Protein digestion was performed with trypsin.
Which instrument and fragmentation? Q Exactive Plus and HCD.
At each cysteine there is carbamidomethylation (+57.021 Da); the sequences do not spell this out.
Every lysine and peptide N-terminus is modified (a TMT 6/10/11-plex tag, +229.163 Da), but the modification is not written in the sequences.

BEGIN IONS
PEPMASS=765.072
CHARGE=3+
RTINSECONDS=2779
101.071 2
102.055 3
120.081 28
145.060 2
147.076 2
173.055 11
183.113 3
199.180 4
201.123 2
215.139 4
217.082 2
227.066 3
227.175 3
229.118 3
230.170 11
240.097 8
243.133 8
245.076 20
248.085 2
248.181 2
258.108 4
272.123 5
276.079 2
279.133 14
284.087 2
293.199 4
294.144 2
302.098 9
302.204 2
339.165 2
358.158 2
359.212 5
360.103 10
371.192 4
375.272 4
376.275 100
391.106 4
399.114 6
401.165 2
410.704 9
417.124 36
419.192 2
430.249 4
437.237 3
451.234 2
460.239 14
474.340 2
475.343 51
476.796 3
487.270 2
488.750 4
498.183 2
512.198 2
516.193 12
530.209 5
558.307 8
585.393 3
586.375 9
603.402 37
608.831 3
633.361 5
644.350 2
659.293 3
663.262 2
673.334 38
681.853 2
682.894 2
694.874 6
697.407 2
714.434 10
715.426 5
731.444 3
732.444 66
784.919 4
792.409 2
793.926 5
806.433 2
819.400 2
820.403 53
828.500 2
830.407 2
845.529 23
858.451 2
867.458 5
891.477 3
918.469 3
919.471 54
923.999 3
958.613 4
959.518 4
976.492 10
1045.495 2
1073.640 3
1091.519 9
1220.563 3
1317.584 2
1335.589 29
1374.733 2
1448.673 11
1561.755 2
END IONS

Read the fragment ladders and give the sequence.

The precursor, m/z 765.072 with charge state 3+, has neutral mass 2292.194 Da.

The y ladder begins at 19.018 (water plus a proton) and is read from the C-terminus:
y1 376.275: +357.257 = K(+229.16)
y2 475.343: +99.068 = V
y3 603.402: +128.059 = Q
y4 732.444: +129.042 = E
y5 845.529: +113.085 = L/I
y6 958.613: +113.084 = L/I
y7 1073.640: +115.027 = D
y ion 1374.733: +301.093 = a gap that may be D + W (this step gives no order)
Last y -> MH+ (whole peptide): 918.47 = a gap (residues unknown)

Reading from the N-terminal end, the b series starts at a proton (1.007):
b1 359.212: +358.205 = E with the terminal +229.16
b2 430.249: +71.037 = A
b3 487.270: +57.021 = G
b4 558.307: +71.037 = A
b5 673.334: +115.027 = D
b6 820.403: +147.069 = F
b7 919.471: +99.068 = V
b8 976.492: +57.021 = G
b9 1091.519: +115.027 = D
b10 1220.563: +129.044 = E
b11 1335.589: +115.026 = D
b12 1448.673: +113.084 = L/I
b13 1561.755: +113.082 = L/I

The matched peptide reads EAGADFVGDEDLIEQVK and has a calculated mass of 2292.189 Da. Note that the steps do not separate L from I.

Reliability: 0.99
Assignments:
376.28: y(1)
732.44: y(4)
919.47: b(7)
820.40: b(6)
475.34: y(2)
673.33: b(5)
603.40: y(3)
417.12: int. GDED
1335.59: b(11)
120.08: imm. F
845.53: y(5)
245.08: int. DE
230.17: tag ion
173.06: int. GD
1448.67: b(12)
360.10: int. DED
714.43: y(4)-H2O
976.49: b(8)
586.38: y(3)-NH3
302.10: int. GDE
1091.52: b(9)
240.10: int. EQ-H2O
558.31: b(4)
243.13: int. IE
272.12: int. VGD
359.21: b(1)
258.11: int. EQ
215.14: int. IE-CO
199.18: int. LI-CO
958.61: y(6)
371.19: int. IEQ
430.25: b(2)
585.39: y(3)-H2O
891.48: a(7)
1220.56: b(10)
227.07: int. DE-H2O
229.12: int. DL
1073.64: y(7)
102.06: imm. E
227.18: int. LI
401.17: int. VGDE
358.16: int. EDL
101.07: imm. Q
201.12: int. DL-CO
487.27: b(3)
217.08: int. DE-CO
1374.73: y(10)
1317.58: b(11)-H2O
828.50: y(5)-NH3
1561.76: b(13)
792.41: a(6)
284.09: int. GDE-H2O
302.20: y(3)++
419.19: int. DFVG
145.06: int. GD-CO